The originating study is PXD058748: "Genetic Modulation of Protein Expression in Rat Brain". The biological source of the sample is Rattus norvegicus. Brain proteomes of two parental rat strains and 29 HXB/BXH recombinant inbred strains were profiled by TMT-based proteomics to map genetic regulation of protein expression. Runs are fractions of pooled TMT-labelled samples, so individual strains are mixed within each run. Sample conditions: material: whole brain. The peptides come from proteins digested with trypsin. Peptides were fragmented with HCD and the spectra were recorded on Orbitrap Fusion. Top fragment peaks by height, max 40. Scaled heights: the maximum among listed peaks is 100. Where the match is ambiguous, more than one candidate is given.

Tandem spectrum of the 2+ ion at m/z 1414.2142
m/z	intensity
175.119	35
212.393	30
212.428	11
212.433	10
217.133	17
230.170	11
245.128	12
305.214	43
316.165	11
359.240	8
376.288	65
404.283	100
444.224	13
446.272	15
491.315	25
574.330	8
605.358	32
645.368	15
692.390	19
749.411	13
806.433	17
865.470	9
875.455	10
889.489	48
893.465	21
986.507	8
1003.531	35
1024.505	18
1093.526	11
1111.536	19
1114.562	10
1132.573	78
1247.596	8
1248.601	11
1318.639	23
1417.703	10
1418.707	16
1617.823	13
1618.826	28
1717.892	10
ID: [TMTpro]-VSNSGGSMSVSLVADENPFAQSALR, 0.99
Modified residues: a TMTpro tag on the N-terminus
Theoretical neutral mass: 2826.4143 Da
Precursor mass error: -0.1 ppm
Intensity explained: 89%
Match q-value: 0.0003
Protein: Gelsolin (Gsn, Q68FP1)
Residues: 301-325
Protein's organism: Rattus norvegicus
Precursor neutral mass: 2826.414 Da
Order not shown by the fragments: S11-L12, P18-F19, A23-L24
Ion assignments:
175.119  y1
217.133  int. PF-CO
245.128  int. PF
305.214  tag ion
316.165  int. PFA
359.240  y3
376.288  a1
404.283  b1
444.224  int. PFAQ
446.272  y4
491.315  b2
574.330  y5
605.358  b3
645.368  y6
692.390  b4
749.411  b5
806.433  b6
865.470  a7
875.455  b7-H2O
889.489  y8
893.465  b7
986.507  y9-NH3
1003.531  y9
1024.505  b8
1093.526  b9-H2O
1111.536  b9
1114.562  y10-H2O
1132.573  y10
1247.596  y11
1248.601  y11+i
1318.639  y12
1417.703  y13
1418.707  y13+i
1617.823  y15